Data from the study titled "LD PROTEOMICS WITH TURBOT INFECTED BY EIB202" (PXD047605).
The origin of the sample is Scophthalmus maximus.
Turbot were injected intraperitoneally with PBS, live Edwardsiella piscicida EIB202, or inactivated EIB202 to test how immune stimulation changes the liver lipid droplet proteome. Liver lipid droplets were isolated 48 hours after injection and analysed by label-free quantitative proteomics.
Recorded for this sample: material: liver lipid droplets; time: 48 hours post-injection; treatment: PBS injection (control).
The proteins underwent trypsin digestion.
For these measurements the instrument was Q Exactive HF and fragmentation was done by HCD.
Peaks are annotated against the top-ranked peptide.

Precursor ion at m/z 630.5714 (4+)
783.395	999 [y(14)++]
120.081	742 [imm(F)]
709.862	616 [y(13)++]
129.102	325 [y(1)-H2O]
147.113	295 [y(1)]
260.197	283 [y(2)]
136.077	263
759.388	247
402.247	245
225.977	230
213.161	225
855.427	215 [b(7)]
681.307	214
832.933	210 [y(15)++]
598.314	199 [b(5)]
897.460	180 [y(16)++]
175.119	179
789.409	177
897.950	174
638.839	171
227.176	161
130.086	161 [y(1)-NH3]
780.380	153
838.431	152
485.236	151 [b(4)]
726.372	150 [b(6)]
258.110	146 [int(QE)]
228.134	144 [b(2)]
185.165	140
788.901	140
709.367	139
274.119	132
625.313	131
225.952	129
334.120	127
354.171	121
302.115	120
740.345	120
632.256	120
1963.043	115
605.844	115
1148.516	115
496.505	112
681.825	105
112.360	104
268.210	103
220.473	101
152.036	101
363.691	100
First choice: VQQELQEVFGSSERPVTTEDLK
Match probability: 90%
Mods: none; Calculated mass: 2518.2551 Da; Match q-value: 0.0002